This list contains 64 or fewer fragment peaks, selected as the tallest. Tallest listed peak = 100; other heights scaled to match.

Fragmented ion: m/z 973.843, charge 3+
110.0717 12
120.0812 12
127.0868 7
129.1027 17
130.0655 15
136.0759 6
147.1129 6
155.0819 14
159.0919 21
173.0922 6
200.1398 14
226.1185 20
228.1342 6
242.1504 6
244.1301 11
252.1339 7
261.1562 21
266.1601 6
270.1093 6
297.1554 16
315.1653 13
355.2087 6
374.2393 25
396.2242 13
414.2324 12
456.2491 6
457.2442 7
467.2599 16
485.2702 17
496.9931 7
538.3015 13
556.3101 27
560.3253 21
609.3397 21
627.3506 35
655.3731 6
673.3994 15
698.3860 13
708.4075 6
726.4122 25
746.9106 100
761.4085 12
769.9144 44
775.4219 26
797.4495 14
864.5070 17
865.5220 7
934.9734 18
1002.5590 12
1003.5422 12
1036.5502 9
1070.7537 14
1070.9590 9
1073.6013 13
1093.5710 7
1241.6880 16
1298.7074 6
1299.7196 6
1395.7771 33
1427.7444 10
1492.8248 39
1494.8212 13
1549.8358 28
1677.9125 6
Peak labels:
147.1129: y(1)
261.1562: y(2)
374.2393: y(3)
560.3253: y(4)
673.3994: y(5)
1002.5590: y(8)
1073.6013: y(9)
1241.6880: y(11)
1298.7074: y(12)
1395.7771: y(13)
698.3860: y(13)^2+
1492.8248: y(14)
746.9106: y(14)^2+
1549.8358: y(15)
775.4219: y(15)^2+
1677.9125: y(16)
244.1301: b(3)
315.1653: b(4)
414.2324: b(5)
485.2702: b(6)
556.3101: b(7)
627.3506: b(8)
726.4122: b(9)
797.4495: b(10)
129.1027: y(1)-H2O
226.1185: b(3)-H2O
297.1554: b(4)-H2O
396.2242: b(5)-H2O
467.2599: b(6)-H2O
538.3015: b(7)-H2O
609.3397: b(8)-H2O
708.4075: b(9)-H2O
127.0868: internal GP-CO
155.0819: internal GP
173.0922: internal AT
200.1398: internal LN-CO
228.1342: internal LN
242.1504: internal AVA
252.1339: internal GPP
159.0919: W immonium
1299.7196: y(12) isotope
Peptide call: AATAVAAAVAGTESAQGPPGPAASLELWLNK - 99%
Intensity explained: 74%; Backbone bonds with an ion: 21 of 30; Measured neutral mass: 2918.507 Da; Stretches of unproven order: A1-T3, G11-A15, P21-A22, S24-E26

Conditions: Source species: Homo sapiens. Proteins were digested with trypsin. Fragment ions were generated by HCD.